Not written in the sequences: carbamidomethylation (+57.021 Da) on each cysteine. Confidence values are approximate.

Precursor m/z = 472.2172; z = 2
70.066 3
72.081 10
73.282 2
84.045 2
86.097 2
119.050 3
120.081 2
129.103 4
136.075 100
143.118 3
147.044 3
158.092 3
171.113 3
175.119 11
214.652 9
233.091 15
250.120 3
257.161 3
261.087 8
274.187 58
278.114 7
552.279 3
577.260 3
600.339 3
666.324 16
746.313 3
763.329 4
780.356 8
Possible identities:
* YNNYDVR - 99%
Calculated mass: 942.4195 Da
Precursor error: +0.3 ppm
Intensity explained: 75%
Observed mass: 942.420 Da
Residues the ladder does not order: Y1-N2, Y4-D5
Matched peaks:
72.081 immonium V
136.075 immonium Y
158.092 y(1)-NH3
175.119 y(1)
250.120 a(2)
257.161 y(2)-NH3
261.087 b(2)-NH3
274.187 y(2)
278.114 b(2)
552.279 y(4)
666.324 y(5)

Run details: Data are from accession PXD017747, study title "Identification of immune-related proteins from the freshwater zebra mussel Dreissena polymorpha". In terms of species, the sample is from Dreissena polymorpha. The digest was prepared with trypsin. The peptides were measured on Q Exactive HF.